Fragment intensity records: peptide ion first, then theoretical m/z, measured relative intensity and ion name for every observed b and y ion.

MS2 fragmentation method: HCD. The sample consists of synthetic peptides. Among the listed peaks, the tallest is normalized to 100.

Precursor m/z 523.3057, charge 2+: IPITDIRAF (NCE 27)
BEGIN PEAKS
211.144 | 16.00 "b2"
324.228 | 2.00 "b3"
393.224 | 1.00 "y3"
466.764 | 100.00 "y8^2"
506.309 | 11.00 "y4"
540.303 | 2.00 "b5"
621.336 | 6.00 "y5"
722.383 | 29.00 "y6"
835.467 | 18.01 "y7"
932.520 | 12.00 "y8"
END PEAKS

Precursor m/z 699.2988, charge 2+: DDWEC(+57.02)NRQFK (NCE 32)
BEGIN PEAKS
147.113 | 25.00 "y1"
231.061 | 11.00 "b2"
294.181 | 20.00 "y2"
417.140 | 20.00 "b3"
422.240 | 4.00 "y3"
426.711 | 12.00 "y6^2"
488.683 | 4.00 "b7^2"
491.232 | 20.00 "y7^2"
546.183 | 9.00 "b4"
552.712 | 2.00 "b8^2"
578.341 | 10.00 "y4"
584.272 | 100.00 "y8^2"
626.246 | 2.00 "b9^2"
641.785 | 36.01 "y9^2"
692.384 | 23.00 "y5"
852.414 | 75.00 "y6"
976.358 | 15.00 "b7"
981.457 | 64.99 "y7"
1104.416 | 20.00 "b8"
1167.536 | 12.00 "y8"
1251.485 | 12.00 "b9"
END PEAKS

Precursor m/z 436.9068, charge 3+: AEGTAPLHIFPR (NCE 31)
BEGIN PEAKS
175.119 | 6.00 "y1"
201.087 | 37.99 "b2"
258.108 | 3.00 "b3"
272.172 | 15.00 "y2"
335.195 | 68.02 "y5^2"
391.737 | 11.00 "y6^2"
419.240 | 38.99 "y3"
440.264 | 100.00 "y7^2"
475.782 | 32.01 "y8^2"
526.306 | 4.00 "y9^2"
532.324 | 52.98 "y4"
554.817 | 33.01 "y10^2"
619.338 | 3.00 "y11^2"
669.383 | 49.00 "y5"
782.467 | 18.01 "y6"
879.520 | 60.01 "y7"
950.557 | 7.00 "y8"
END PEAKS

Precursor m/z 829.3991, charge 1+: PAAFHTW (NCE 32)
BEGIN PEAKS
169.097 | 15.00 "b2"
205.097 | 3.00 "y1"
240.134 | 60.01 "b3"
306.145 | 21.00 "y2"
387.203 | 37.99 "b4"
443.204 | 68.99 "y3"
524.262 | 100.00 "b5"
590.272 | 13.00 "y4"
625.309 | 37.99 "b6"
661.309 | 10.00 "y5"
732.346 | 5.00 "y6"
END PEAKS

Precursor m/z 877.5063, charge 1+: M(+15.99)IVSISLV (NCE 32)
BEGIN PEAKS
231.170 | 2.00 "y2"
261.127 | 60.99 "b2"
318.202 | 3.00 "y3"
360.195 | 100.00 "b3"
447.227 | 26.00 "b4"
518.318 | 1.00 "y5"
560.311 | 4.00 "b5"
647.343 | 5.00 "b6"
END PEAKS

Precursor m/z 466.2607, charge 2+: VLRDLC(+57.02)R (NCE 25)
BEGIN PEAKS
175.119 | 56.01 "y1"
213.160 | 24.00 "b2"
335.150 | 5.00 "y2"
360.185 | 6.00 "y5^2"
369.261 | 8.00 "b3"
416.727 | 7.00 "y6^2"
448.234 | 98.00 "y3"
484.288 | 100.00 "b4"
563.261 | 42.99 "y4"
597.372 | 23.00 "b5"
719.362 | 6.00 "y5"
757.403 | 50.98 "b6"
END PEAKS

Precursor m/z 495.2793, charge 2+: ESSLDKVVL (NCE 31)
BEGIN PEAKS
132.102 | 100.00 "y1"
217.082 | 13.51 "b2"
231.170 | 37.84 "y2"
304.114 | 5.40 "b3"
380.198 | 1.35 "b7^2"
458.334 | 12.16 "y4"
532.225 | 9.46 "b5"
573.361 | 36.47 "y5"
660.320 | 12.16 "b6"
686.445 | 8.11 "y6"
759.388 | 56.74 "b7"
773.477 | 12.16 "y7"
858.457 | 16.21 "b8"
860.509 | 4.05 "y8"
END PEAKS

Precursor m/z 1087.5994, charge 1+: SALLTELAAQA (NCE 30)
BEGIN PEAKS
272.160 | 100.00 "b3"
385.245 | 58.20 "b4"
486.292 | 20.00 "b5"
615.335 | 96.39 "b6"
728.419 | 63.62 "b7"
799.456 | 58.20 "b8"
870.493 | 21.81 "b9"
END PEAKS

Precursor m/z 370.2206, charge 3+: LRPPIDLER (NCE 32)
BEGIN PEAKS
175.119 | 37.01 "y1"
184.126 | 1.00 "b3^2"
209.126 | 1.00 "y3^2"
232.653 | 9.00 "b4^2"
270.192 | 39.99 "b2"
304.162 | 20.00 "y2"
367.245 | 100.00 "b3"
371.708 | 2.00 "y6^2"
417.246 | 47.00 "y3"
420.235 | 2.00 "y7^2"
464.298 | 1.00 "b4"
498.285 | 4.00 "y8^2"
532.273 | 95.02 "y4"
577.382 | 2.00 "b5"
645.357 | 6.00 "y5"
692.409 | 9.00 "b6"
742.409 | 4.00 "y6"
END PEAKS

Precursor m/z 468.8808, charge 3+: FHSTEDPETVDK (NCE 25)
BEGIN PEAKS
147.113 | 6.00 "y1"
231.632 | 3.00 "y4^2"
262.140 | 11.00 "y2"
285.135 | 26.00 "b2"
301.632 | 6.00 "b5^2"
344.679 | 100.00 "y6^2"
359.146 | 15.00 "b6^2"
361.208 | 8.00 "y3"
372.167 | 5.00 "b3"
402.193 | 9.00 "y7^2"
407.672 | 6.00 "b7^2"
462.256 | 42.99 "y4"
473.214 | 6.00 "b4"
522.717 | 2.00 "b9^2"
591.298 | 20.00 "y5"
602.257 | 24.00 "b5"
688.351 | 43.99 "y6"
717.284 | 62.01 "b6"
803.378 | 6.00 "y7"
814.337 | 3.00 "b7"
943.379 | 3.00 "b8"
END PEAKS

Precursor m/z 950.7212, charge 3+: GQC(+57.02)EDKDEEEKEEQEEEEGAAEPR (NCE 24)
BEGIN PEAKS
272.172 | 100.00 "y2"
600.310 | 33.33 "y6"
932.363 | 33.33 "b15^2"
987.438 | 33.33 "y9"
1289.996 | 66.65 "b22^2"
END PEAKS

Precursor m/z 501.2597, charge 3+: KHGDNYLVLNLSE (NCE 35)
BEGIN PEAKS
148.060 | 100.00 "y1"
235.092 | 66.99 "y2"
266.161 | 3.00 "b2"
348.177 | 2.00 "y3"
358.162 | 7.00 "b6^2"
414.704 | 32.01 "b7^2"
438.210 | 4.00 "b4"
464.238 | 37.99 "b8^2"
520.780 | 20.00 "b9^2"
552.253 | 5.00 "b5"
577.801 | 17.00 "b10^2"
634.343 | 5.00 "b11^2"
687.338 | 3.00 "y12^2"
715.316 | 22.00 "b6"
828.400 | 32.01 "b7"
927.468 | 43.99 "b8"
1040.552 | 14.00 "b9"
1154.595 | 12.00 "b10"
END PEAKS

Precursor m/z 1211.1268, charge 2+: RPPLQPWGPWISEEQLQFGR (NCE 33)
BEGIN PEAKS
592.357 | 100.00 "b5"
748.410 | 50.00 "y6"
877.453 | 50.00 "y7"
1133.076 | 50.00 "y19^2"
END PEAKS

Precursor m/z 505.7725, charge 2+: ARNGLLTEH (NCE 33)
BEGIN PEAKS
156.077 | 100.00 "y1"
228.146 | 3.00 "b2"
285.119 | 8.00 "y2"
386.167 | 6.00 "y3"
399.210 | 2.00 "b4"
499.251 | 4.00 "y4"
512.294 | 10.00 "b5"
625.378 | 12.00 "b6"
726.426 | 13.00 "b7"
855.468 | 47.00 "b8"
END PEAKS